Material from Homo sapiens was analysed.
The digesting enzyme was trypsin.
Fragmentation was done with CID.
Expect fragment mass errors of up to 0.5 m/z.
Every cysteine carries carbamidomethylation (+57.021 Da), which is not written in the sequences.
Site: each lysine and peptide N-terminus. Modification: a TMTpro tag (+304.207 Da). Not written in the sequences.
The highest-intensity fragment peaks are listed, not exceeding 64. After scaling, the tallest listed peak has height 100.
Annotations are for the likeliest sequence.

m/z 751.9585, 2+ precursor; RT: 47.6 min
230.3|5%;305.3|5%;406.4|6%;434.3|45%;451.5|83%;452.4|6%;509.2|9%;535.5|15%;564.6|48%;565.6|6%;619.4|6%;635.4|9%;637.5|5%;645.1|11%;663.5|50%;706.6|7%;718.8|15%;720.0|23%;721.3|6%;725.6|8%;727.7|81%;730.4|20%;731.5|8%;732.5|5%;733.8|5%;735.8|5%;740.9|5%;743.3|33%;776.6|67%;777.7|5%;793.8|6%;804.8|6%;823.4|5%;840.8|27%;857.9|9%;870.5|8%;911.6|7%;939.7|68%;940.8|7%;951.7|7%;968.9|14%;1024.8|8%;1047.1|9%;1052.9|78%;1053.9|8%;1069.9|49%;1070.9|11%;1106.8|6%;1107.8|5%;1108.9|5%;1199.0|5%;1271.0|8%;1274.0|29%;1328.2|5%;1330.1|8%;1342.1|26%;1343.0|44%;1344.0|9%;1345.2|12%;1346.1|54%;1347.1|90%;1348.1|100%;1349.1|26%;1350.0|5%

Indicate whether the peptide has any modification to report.
No modifications to list.

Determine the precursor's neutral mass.
Evaluating 2 × (m/z − 1.00728) gives 1501.902 Da.

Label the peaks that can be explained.
406.4: a1, 434.3: b1, 451.5: y1, 452.4: y1 iso1, 535.5: b2, 564.6: y2, 565.6: y2 iso1, 635.4: a3, 663.5: b3, 727.7: y3, 743.3: precursor-H2O^2+, 776.6: b4, 777.7: b4 iso1, 840.8: y4, 911.6: a5, 939.7: b5, 940.8: b5 iso1, 951.7: y5-NH3, 968.9: y5, 1024.8: a6, 1052.9: b6, 1053.9: b6 iso1, 1069.9: y6, 1070.9: y6 iso1

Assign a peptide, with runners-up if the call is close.
ETQIYIK - 99%

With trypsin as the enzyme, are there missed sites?
The peptide contains none.